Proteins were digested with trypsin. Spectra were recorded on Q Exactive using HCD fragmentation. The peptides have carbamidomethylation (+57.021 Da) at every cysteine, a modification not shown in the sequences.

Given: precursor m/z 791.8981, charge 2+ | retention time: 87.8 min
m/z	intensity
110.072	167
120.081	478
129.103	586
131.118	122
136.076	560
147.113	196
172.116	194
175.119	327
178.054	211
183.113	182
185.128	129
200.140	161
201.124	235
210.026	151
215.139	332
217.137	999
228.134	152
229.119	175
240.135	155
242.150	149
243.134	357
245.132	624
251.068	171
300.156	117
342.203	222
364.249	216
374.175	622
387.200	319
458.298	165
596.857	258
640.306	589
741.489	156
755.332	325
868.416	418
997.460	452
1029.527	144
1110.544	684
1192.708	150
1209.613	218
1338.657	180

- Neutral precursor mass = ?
  1581.782 Da, i.e. (m/z − 1.00728) × 2.

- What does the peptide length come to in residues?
  Residue count: 13.

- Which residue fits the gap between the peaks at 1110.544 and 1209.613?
  The spacing comes out at 99.069. That corresponds to valine (V), residue mass 99.068.

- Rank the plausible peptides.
  MLEVLELDTNSYR (prob. 99%)

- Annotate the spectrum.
  * 136.076 = immonium Y
* 175.119 = y1
* 201.124 = internal EV-CO
* 215.139 = internal LE-CO
* 217.137 = a2
* 229.119 = internal EV
* 243.134 = internal LE
* 245.132 = b2
* 342.203 = internal LEV
* 374.175 = b3
* 640.306 = y5
* 755.332 = y6
* 868.416 = y7
* 997.460 = y8
* 1110.544 = y9
* 1209.613 = y10
* 1338.657 = y11